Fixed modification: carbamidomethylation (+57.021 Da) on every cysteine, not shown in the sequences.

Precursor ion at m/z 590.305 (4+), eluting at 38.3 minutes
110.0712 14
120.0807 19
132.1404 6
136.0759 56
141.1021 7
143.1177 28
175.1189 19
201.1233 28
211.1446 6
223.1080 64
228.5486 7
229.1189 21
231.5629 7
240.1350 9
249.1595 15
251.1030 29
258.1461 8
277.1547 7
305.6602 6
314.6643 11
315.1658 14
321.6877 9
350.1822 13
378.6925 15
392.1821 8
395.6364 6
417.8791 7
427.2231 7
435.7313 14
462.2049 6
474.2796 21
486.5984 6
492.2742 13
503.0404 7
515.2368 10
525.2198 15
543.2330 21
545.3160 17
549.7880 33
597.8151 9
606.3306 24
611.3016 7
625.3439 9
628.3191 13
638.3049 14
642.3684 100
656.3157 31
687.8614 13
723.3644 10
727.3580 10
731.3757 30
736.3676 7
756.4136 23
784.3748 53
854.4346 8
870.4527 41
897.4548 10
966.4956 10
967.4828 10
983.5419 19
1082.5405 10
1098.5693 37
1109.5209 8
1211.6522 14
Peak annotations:
- y1 +R, 175.12
- y4 +GNK, 474.28
- y5 +A, 545.32
- y6 +P, 642.37
- y6^2, 321.69
- y7 +N, 756.41
- y8 +N, 870.45
- y8^2, 435.73
- y9 +L, 983.54
- y9^2, 492.27
- y10 +D, 1098.57
- y10^2, 549.79
- y11 +L, 1211.65
- y11^2, 606.33
- y12^2 +Y, 687.86
- y13^2 +S, 731.38
- b6, 543.23
- b7 +L, 656.32
- b8 +A, 727.36
- b9 +G, 784.37
- b10 +L, 897.45
- y6-NH3, 625.34
- y8-NH3^2, 427.22
- y11-NH3^2, 597.82
- b6-H2O, 525.22
- b7-H2O, 638.30
- a6, 515.24
- a7, 628.32
- int. LS, 201.12
- int. SY-CO, 223.11
- int. LD, 229.12
- int. GLS-H2O, 240.14
- int. YL-CO, 249.16
- int. SY, 251.10
- int. GLS, 258.15
- int. YL, 277.15
- int. YLD, 392.18
- Imm-H, 110.07
- Imm-F, 120.08
- Imm-Y, 136.08
Match: GGHSGFLAGLSYLDLNNPAGNKR
Probability: 99%
Modified residues: none | Chemical formula: C103H160N32O32 | Explained intensity: 80% | Precursor neutral mass: 2357.191 Da

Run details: Protein cleavage by trypsin. Run on Q Exactive.